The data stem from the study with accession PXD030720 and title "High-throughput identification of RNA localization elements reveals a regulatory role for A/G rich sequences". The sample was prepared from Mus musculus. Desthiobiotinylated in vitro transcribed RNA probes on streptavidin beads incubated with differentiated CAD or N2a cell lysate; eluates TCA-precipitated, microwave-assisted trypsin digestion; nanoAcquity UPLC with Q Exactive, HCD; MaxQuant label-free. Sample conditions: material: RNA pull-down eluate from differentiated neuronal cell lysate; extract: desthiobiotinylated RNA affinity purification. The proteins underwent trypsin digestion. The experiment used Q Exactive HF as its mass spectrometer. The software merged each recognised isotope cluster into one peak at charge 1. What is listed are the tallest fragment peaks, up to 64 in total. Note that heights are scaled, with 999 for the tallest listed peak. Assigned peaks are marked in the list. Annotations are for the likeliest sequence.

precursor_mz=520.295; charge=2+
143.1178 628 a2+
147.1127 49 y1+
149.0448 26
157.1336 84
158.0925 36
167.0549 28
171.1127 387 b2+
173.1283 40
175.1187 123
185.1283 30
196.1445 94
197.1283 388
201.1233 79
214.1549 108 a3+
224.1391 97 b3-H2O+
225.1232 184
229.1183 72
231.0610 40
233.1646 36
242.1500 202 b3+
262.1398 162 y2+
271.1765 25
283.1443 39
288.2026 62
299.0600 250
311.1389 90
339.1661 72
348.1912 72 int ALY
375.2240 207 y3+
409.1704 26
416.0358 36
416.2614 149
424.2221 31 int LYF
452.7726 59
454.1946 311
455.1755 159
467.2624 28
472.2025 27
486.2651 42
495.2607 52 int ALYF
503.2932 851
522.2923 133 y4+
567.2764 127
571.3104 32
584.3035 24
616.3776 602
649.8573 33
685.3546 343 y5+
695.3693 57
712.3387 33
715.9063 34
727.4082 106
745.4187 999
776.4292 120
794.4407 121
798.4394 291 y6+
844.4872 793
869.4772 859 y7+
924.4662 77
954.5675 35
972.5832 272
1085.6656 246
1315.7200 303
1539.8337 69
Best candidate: AVALYFIDK (prob. 99%)
Chemical formula: C51H78N10O13
Theoretical neutral mass: 1038.5750 Da
Intensity explained: 32%
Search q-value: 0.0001
Measured neutral mass: 1038.575 Da
Order not fixed by the main ion series: A1-V2